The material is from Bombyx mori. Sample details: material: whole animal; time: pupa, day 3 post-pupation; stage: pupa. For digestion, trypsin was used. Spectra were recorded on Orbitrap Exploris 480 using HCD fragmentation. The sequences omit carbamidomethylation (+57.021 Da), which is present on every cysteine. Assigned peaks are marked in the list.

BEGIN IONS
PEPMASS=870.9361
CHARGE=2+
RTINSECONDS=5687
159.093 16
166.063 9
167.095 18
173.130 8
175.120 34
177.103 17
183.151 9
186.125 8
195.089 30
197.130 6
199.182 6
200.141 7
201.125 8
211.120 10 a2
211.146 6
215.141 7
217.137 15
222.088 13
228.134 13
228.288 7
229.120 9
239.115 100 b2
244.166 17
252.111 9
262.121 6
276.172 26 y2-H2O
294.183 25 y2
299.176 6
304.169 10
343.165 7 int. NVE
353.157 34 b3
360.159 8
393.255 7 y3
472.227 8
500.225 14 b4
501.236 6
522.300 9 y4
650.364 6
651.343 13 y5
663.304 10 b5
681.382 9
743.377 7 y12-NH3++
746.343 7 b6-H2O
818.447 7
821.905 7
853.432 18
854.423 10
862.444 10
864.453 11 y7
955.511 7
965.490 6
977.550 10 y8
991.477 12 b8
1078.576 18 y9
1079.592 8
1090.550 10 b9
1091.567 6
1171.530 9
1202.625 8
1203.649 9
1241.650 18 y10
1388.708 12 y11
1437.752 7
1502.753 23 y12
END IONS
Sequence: THNFYTLNVEEVFK (99%)
Precursor mass error: +3.3 ppm; Intensity explained: 46%; Cleavages seen: 11 of 13; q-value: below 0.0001; Measured neutral mass: 1739.858 Da; Order not fixed by the main ion series: T1-H2, F13-K14